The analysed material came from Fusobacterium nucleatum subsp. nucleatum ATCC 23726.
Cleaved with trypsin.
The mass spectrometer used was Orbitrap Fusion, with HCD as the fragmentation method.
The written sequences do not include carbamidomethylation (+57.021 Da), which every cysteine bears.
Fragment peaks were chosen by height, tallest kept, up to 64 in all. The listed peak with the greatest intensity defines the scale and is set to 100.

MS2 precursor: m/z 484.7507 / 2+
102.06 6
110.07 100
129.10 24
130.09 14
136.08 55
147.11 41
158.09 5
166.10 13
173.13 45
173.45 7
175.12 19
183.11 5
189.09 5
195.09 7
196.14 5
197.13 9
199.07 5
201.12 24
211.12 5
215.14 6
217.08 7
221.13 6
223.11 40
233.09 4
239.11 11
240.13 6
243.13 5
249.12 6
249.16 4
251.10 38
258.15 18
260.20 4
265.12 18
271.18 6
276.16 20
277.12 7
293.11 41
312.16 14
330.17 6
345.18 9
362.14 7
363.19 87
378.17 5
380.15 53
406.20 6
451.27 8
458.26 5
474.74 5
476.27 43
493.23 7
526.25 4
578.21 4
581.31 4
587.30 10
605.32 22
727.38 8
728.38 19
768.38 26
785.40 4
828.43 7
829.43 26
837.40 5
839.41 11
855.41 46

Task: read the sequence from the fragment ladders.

The precursor is at m/z 484.7507, its charge is 2+, and its neutral mass is 967.487 Da.

Reading the y ions from the C-terminus, with water plus a proton (19.018) as the start:
y1 147.11: +128.09 = K
y2 276.16: +129.05 = E
y3 363.19: +87.03 = S
y4 476.27: +113.08 = L/I
y5 605.32: +129.05 = E
y6 768.38: +163.06 = Y
y7 855.41: +87.03 = S
Gap from the last y ion to MH+: 113.08 = L/I

b series, read from the N-terminus, beginning at a proton (1.007):
b2 201.12: +200.11 = a gap that fits L/I + S, or T + V (order open)
b4 493.23: +292.11 = a gap that fits E + Y (order open)

ISYEISEK matches; calculated mass 967.486 Da. The masses do not tell L from I, so that choice is not read from the ladders.

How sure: 0.99
Peak labels:
ion	m/z
imm E	102.06
y1-H2O	129.10
y1-NH3	130.09
imm Y	136.08
y1	147.11
a2	173.13
b2-H2O	183.11
internal-SE-CO	189.09
internal-SE-H2O	199.07
b2	201.12
internal-EI-CO	215.14
internal-SE	217.08
internal-SY-CO	223.11
internal-SY-H2O	233.09
internal-EI	243.13
internal-SY	251.10
y2-H2O	258.15
internal-YE-CO	265.12
y2	276.16
internal-YE	293.11
internal-EIS-H2O	312.16
internal-EIS	330.17
y3-H2O	345.18
internal-SYE-H2O	362.14
y3	363.19
internal-SYE	380.15
internal-YEI	406.20
y4-H2O	458.26
y4	476.27
b4	493.23
y5-H2O	587.30
y5	605.32
y6	768.38
y7-H2O	837.40
y7	855.41